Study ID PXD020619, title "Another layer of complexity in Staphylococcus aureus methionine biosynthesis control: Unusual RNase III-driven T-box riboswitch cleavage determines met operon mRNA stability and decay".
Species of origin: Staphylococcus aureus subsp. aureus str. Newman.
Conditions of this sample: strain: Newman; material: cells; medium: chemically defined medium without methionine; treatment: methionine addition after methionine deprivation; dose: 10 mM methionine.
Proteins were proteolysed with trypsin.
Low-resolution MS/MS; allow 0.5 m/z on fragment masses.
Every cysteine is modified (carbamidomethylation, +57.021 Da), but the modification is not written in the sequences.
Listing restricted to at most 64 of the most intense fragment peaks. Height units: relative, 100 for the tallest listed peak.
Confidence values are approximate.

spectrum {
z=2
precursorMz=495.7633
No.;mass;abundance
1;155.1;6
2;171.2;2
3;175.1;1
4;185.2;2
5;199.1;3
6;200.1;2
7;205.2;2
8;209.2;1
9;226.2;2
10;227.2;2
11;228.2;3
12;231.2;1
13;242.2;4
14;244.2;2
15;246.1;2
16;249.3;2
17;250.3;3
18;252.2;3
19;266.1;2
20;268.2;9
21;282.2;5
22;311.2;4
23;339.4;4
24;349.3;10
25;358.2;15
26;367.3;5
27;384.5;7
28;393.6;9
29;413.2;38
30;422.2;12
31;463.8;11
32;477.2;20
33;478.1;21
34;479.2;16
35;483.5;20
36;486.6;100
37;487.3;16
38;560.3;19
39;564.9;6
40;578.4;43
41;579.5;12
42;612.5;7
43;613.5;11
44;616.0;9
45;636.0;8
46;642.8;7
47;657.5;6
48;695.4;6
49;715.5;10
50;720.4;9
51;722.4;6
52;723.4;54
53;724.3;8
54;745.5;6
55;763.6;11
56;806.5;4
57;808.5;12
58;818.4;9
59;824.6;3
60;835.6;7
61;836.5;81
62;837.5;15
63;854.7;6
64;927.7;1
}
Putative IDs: {"R(+10.01)MDFYIK(+8.01)": "very strong, 98%"}
Modified residues: a heavy SILAC label on R1 and a heavy SILAC label on K7
Elemental formula: C33[13C]12H69N5[15N]6O11S
Intensity explained: 57%
Cleavages seen: 5 of 6
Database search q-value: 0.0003
Protein match: DeoR family regulatory protein (NWMN_2213, A0A0H3KA23)
Position in protein: 121-127
Fragment assignments: y(1)+ = 155.1, y(2)+ = 268.2, y(4)+ = 578.4, y(6)+ = 824.6, b(3)+ = 413.2, b(4)+ = 560.3, b(5)+ = 723.4, b(6)+ = 836.5, y(2)-H2O+ = 250.3, y(6)-H2O+ = 806.5, b(6)-H2O+ = 818.4, a(5)+ = 695.4, a(6)+ = 808.5, prec-H2O++ = 486.6, y(4)+ M+1 = 579.5, b(5)+ M+1 = 724.3, b(6)+ M+1 = 837.5